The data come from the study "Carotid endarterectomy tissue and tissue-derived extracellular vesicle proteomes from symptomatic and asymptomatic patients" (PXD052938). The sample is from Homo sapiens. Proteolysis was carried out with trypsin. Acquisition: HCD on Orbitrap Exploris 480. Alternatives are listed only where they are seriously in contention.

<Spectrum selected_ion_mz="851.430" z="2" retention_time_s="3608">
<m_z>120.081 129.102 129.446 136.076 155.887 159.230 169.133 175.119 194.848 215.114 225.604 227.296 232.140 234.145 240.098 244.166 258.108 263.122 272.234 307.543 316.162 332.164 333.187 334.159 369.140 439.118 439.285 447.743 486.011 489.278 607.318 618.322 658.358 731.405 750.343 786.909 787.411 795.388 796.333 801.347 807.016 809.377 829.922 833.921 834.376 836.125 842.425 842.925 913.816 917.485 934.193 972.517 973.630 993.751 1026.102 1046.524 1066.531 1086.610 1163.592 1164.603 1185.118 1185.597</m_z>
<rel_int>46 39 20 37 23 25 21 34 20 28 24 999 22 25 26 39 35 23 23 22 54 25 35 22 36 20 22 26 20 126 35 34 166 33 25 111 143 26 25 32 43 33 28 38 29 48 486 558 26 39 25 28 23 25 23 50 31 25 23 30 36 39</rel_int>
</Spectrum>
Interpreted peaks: y_1 +R (175.119), y_2 +G (232.140), y_3 +T (333.187), y_5 +GV (489.278), y_6 +E (618.322), y_7 +I (731.405), y_8 +W (917.485), y_9 +E (1046.524), y_11++ +LR (658.358), y_13++ +QE (786.909), b_2 +EQ (258.108), y_2-NH3 (215.114), y_3-NH3 (316.162), y_10-NH3 (1185.597), b_2-H2O (240.098), b_3-H2O (369.140), b_8-H2O (1066.531), precursor-H2O++ (842.425), precursor-NH3++ (842.925), y_13++ isotope (787.411)
Interpretation: EQELREWIEGVTGR
Chance of being right: 0.99
Close rivals: -
Formula: C73H116N22O25; Theoretical neutral mass: 1700.8482 Da; Intensity explained: 49%; Protein's organism: Homo sapiens